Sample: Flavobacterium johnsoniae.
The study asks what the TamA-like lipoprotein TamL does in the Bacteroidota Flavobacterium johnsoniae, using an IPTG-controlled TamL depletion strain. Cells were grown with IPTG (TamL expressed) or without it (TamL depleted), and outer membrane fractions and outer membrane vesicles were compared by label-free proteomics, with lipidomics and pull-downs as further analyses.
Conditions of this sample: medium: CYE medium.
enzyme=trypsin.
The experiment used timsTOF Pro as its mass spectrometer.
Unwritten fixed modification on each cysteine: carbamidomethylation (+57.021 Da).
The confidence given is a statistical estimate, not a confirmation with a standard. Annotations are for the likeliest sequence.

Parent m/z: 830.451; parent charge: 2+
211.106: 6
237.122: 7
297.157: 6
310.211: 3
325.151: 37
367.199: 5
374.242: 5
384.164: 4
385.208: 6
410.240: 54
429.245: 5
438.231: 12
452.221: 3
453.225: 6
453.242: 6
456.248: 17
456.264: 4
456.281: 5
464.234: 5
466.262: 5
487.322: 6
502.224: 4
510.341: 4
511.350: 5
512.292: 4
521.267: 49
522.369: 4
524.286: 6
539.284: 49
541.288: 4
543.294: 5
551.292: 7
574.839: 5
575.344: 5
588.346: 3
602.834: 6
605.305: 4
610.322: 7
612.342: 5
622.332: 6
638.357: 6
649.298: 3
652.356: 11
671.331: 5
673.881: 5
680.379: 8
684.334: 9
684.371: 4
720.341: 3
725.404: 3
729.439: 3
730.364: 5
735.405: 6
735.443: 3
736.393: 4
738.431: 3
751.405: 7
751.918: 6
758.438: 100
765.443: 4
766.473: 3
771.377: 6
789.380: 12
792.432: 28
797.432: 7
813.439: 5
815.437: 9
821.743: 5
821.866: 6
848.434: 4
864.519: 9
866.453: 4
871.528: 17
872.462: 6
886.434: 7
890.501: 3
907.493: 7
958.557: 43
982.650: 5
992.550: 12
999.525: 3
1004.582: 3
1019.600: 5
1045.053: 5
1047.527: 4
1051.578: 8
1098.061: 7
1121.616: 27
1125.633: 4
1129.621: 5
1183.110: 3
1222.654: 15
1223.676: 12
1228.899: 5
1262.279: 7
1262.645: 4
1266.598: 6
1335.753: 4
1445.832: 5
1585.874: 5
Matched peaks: {"374.242": "y3+", "487.322": "y4+", "758.438": "y7+", "871.528": "y8+", "958.557": "y9+", "1121.616": "y10+", "1222.654": "y11+", "1335.753": "y12+", "725.404": "y13++", "211.106": "b2+", "325.151": "b3+", "438.231": "b4+", "539.284": "b5+", "789.380": "b7+", "999.525": "b9+", "602.834": "y11-H2O++", "521.267": "b5-H2O+", "684.334": "b6-H2O+", "771.377": "b7-H2O+", "297.157": "a3+", "410.240": "a4+", "385.208": "internal SLPS"}
Top candidate: (-18.01)-EVNITYSLPSSLVQK
P(correct): 0.75
Other possibilities: none of these - 0.25
Measured neutral mass: 1658.887 Da